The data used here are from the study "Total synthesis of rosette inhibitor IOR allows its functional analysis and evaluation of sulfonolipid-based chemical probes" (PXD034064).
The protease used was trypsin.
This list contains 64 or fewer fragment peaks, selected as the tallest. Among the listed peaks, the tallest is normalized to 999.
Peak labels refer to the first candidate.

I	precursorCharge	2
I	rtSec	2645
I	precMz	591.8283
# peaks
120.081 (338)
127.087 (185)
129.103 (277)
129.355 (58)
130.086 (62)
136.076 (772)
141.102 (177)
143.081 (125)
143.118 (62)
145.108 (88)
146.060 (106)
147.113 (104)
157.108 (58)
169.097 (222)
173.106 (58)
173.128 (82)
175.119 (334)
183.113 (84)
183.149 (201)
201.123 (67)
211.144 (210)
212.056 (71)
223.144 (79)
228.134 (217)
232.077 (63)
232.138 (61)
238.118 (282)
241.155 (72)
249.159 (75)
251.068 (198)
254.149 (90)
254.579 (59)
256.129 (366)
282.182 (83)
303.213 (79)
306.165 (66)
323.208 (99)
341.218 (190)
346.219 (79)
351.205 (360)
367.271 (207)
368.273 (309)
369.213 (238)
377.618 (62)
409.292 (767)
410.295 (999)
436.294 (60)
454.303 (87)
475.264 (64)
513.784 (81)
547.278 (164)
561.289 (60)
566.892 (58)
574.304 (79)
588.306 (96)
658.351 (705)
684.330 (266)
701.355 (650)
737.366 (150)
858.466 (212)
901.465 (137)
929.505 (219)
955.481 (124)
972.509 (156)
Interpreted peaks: y1 175.12; y2 346.22; y3 475.26; y5 701.36; y7 901.47; y8 972.51; b2 211.14; b3 282.18; b4 369.21; y1-H2O 157.11; y5-NH3 684.33; y8-NH3 955.48; b4-H2O 351.21; a2 183.15; a4 341.22; internal PAS-H2O 238.12; internal PAS 256.13
First choice: LPASIPEEK(carb)R (confidence 90%)
Formula: C51H87N15O17 | Theoretical neutral mass: 1181.6404 Da | Intensity explained: 31% | Bonds covered: 7 of 9 | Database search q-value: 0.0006 | Protein's organism: Salpingoeca rosetta | Precursor neutral mass: 1181.642 Da